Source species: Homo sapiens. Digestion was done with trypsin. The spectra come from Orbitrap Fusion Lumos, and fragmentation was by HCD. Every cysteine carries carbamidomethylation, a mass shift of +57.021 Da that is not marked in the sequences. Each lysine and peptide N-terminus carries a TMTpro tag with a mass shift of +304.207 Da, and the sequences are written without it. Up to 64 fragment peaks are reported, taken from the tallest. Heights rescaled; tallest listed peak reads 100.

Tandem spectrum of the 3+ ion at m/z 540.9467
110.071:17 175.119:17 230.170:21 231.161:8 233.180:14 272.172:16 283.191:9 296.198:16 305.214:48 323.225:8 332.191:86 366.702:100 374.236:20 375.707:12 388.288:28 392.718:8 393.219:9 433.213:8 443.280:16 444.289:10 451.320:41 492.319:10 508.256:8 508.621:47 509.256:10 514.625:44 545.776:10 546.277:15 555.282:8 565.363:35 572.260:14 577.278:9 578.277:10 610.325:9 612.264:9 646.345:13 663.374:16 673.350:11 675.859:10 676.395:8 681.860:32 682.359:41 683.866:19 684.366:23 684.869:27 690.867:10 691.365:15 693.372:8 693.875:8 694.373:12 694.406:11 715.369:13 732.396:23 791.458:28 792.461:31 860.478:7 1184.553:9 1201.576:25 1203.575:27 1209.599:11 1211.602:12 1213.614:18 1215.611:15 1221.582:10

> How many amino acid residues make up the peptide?
Number of residues: 8.

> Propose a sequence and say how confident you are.
  RSDS[Phospho]PENK [99%]

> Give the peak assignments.
231.161: b1 2+
305.214: cleaved tag
332.191: b3 2+
366.702: b4-H3PO4 2+
451.320: y1
565.363: y2
646.345: b3-NH3
663.374: b3
676.395: y3-H2O
694.406: y3
732.396: b4-H3PO4
791.458: y4
860.478: y5-H3PO4

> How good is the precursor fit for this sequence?
The calculated m/z is 540.9461, so the error is +1.1 ppm.

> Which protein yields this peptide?
WW domain-containing adapter protein with coiled-coil (WAC, Q9BTA9), residues 61 to 68.